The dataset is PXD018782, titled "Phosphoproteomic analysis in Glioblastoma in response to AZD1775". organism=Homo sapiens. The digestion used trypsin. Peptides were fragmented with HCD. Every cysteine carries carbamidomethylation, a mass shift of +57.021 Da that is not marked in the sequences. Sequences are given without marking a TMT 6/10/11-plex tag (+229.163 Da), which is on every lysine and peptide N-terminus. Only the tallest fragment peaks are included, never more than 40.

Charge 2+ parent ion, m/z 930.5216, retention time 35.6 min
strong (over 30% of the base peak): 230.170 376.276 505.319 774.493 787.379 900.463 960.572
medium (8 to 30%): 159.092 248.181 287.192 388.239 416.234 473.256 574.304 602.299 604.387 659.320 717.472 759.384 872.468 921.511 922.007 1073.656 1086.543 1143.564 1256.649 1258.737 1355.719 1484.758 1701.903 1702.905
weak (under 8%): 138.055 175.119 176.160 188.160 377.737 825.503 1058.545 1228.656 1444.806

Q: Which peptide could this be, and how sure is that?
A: GEGEGQIWGLVEK (confidence 0.99)

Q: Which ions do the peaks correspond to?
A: imm(W) (159.092), tag ion (230.170), b1 (287.192), y1 (376.276), a2 (388.239), b2 (416.234), b3 (473.256), y2 (505.319), a4 (574.304), b4 (602.299), y3 (604.387), b5 (659.320), y4 (717.472), a6 (759.384), y5 (774.493), b6 (787.379), a7 (872.468), b7 (900.463), prec-H2O 2+ (921.511), prec-NH3 2+ (922.007), y6 (960.572), a8 (1058.545), y7 (1073.656), b8 (1086.543), b9 (1143.564), a10 (1228.656), b10 (1256.649), y9 (1258.737), b11 (1355.719), y11 (1444.806), b12 (1484.758)

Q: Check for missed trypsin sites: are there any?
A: No.

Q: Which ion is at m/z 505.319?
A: Peak at m/z 505.319, assigned y2: the last 2 residues (EK), charge 1+.